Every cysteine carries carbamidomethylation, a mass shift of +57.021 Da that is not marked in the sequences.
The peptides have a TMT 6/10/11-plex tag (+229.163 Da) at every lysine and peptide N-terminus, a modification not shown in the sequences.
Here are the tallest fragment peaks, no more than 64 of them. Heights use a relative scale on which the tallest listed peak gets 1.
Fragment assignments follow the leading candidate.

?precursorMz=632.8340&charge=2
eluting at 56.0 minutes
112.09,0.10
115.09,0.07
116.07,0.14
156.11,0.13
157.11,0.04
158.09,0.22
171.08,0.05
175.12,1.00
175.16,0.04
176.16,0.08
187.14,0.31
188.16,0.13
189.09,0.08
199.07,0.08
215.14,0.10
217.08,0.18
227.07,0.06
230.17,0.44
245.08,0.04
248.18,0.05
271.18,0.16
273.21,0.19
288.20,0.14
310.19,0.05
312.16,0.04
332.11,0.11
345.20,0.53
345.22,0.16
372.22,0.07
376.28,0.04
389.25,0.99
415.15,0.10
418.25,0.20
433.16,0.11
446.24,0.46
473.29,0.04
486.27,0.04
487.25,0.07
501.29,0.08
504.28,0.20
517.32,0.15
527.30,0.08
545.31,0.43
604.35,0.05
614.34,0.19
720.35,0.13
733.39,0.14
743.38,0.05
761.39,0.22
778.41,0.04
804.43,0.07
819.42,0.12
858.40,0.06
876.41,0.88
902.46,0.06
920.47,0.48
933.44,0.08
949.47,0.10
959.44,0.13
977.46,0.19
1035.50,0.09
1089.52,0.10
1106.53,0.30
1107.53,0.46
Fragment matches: [(175.12, "y1"), (288.20, "y2"), (389.25, "y3"), (504.28, "y4"), (720.35, "y6"), (819.42, "y7"), (920.47, "y8"), (345.20, "b1"), (446.24, "b2"), (545.31, "b3"), (761.39, "b5"), (876.41, "b6"), (977.46, "b7"), (157.11, "y1-H2O"), (158.09, "y1-NH3"), (271.18, "y2-NH3"), (372.22, "y3-NH3"), (486.27, "y4-H2O"), (487.25, "y4-NH3"), (902.46, "y8-H2O"), (527.30, "b3-H2O"), (614.34, "b4-H2O"), (743.38, "b5-H2O"), (858.40, "b6-H2O"), (959.44, "b7-H2O"), (418.25, "a2"), (517.32, "a3"), (733.39, "a5"), (949.47, "a7"), (187.14, "int. TI-CO"), (189.09, "int. SE-CO"), (199.07, "int. SE-H2O"), (215.14, "int. TI"), (217.08, "int. SE"), (227.07, "int. ED-H2O"), (245.08, "int. ED"), (332.11, "int. SED"), (433.16, "int. SEDT"), (112.09, "imm R-NH3"), (230.17, "cleaved tag")]
Interpretation: DTVSEDTIR
ID confidence: firm, 99%
Theoretical neutral mass: 1263.6510 Da
Precursor mass error: +2.0 ppm
Explained intensity: 78%
Bonds covered: 7 of 8

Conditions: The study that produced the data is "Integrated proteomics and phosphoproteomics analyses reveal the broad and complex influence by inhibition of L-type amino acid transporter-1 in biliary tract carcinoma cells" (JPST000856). Taxon: Homo sapiens. Conditions of this sample: strain: KKU-100; material: biliary tract cancer cells; extract: whole proteome. The proteins were cleaved with trypsin. The peptides were measured on Q Exactive.